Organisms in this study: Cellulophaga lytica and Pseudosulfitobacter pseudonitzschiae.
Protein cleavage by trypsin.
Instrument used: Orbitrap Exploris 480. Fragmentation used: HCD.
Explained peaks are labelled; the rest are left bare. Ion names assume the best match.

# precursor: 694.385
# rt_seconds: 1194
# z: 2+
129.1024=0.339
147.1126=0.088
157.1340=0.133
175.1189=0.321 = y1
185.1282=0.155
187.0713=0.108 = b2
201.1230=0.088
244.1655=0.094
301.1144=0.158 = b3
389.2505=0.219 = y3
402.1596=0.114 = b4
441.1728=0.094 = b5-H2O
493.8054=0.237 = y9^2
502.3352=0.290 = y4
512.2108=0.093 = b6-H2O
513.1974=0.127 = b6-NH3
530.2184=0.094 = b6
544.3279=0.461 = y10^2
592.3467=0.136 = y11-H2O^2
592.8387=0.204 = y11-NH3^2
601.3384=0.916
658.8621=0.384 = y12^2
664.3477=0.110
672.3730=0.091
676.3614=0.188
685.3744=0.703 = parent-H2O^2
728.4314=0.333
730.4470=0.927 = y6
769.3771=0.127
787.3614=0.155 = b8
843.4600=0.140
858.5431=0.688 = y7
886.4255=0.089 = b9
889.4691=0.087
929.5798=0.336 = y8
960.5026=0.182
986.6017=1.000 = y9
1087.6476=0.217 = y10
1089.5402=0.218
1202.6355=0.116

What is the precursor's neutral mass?
It is 1386.755 Da, since (m/z − 1.00728) × 2 gives that value.

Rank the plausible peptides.
ADNTGAKEVLTIR
P(correct): 0.99

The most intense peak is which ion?
The ion y9 accounts for m/z 986.6017: the last 9 residues (GAKEVLTIR), charge 1+.

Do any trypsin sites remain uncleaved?
The enzyme failed to cut after K7, giving a count of 1.

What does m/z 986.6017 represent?
The peak at m/z 986.6017 is assigned to y9, which represents the last 9 residues (GAKEVLTIR), charge 1+.

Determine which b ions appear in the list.
b2, b3, b4, b6, b8 and b9.